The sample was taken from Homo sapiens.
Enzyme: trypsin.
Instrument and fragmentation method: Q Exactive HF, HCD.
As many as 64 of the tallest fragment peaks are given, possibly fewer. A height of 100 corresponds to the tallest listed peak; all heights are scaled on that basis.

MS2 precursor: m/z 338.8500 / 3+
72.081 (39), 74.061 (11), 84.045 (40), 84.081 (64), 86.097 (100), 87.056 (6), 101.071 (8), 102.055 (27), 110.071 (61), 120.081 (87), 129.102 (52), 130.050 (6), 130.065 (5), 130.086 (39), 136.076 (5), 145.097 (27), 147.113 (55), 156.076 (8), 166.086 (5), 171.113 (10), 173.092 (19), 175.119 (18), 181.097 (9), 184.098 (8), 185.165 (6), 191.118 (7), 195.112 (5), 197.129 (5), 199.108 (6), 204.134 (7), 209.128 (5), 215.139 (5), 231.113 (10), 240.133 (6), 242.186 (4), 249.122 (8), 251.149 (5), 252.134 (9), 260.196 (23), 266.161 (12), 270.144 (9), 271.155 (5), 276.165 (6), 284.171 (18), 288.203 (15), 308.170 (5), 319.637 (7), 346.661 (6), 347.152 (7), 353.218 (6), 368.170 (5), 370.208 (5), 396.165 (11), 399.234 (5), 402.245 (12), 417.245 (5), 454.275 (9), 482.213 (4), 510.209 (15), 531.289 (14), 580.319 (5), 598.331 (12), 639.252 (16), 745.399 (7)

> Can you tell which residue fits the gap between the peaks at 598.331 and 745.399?
With a residue mass of 147.068, phenylalanine (F) matches the gap of 147.068.

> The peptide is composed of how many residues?
10 residues long.

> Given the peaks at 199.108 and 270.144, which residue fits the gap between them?
Subtraction gives 71.036, which matches the residue mass of alanine (A) (71.037).

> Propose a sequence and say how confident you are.
PTAFGSGIHK, 99%

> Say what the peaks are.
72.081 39 unknown
74.061 11 y1^2
84.045 40 unknown
84.081 64 imm(K-17)
86.097 100 imm(L/I)
87.056 6 unknown
101.071 8 unknown
102.055 27 unknown
110.071 61 imm(H)
120.081 87 imm(F)
129.102 52 y1-18
130.050 6 unknown
130.065 5 unknown
130.086 39 y1-17
136.076 5 unknown
145.097 27 internal-TA-28
147.113 55 y1
156.076 8 unknown
166.086 5 unknown
171.113 10 a2
173.092 19 internal-TA
175.119 18 unknown
181.097 9 b2-18
184.098 8 unknown
185.165 6 unknown
191.118 7 unknown
195.112 5 unknown
197.129 5 unknown
199.108 6 b2
204.134 7 unknown
209.128 5 unknown
215.139 5 unknown
231.113 10 unknown
240.133 6 unknown
242.186 4 unknown
249.122 8 unknown
251.149 5 internal-IH
252.134 9 b3-18
260.196 23 unknown
266.161 12 y2-18
270.144 9 b3
271.155 5 y5^2
276.165 6 unknown
284.171 18 y2
288.203 15 unknown
308.170 5 internal-GIH
319.637 7 unknown
346.661 6 unknown
347.152 7 unknown
353.218 6 unknown
368.170 5 unknown
370.208 5 unknown
396.165 11 unknown
399.234 5 unknown
402.245 12 unknown
417.245 5 unknown
454.275 9 y4
482.213 4 unknown
510.209 15 unknown
531.289 14 unknown
580.319 5 y6-18
598.331 12 y6
639.252 16 unknown
745.399 7 y7

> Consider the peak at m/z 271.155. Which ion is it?
m/z: 271.155 | Ion: y5^2 | Description: the last 5 residues (SGIHK), charge 2+

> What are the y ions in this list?
y1, y2, y4, y5, y6 and y7.

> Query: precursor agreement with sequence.
Error -1.2 ppm vs. calculated m/z 338.8504.

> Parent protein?
Hyaluronan and proteoglycan link protein 1 (HAPLN1, P10915), residues 67 to 76.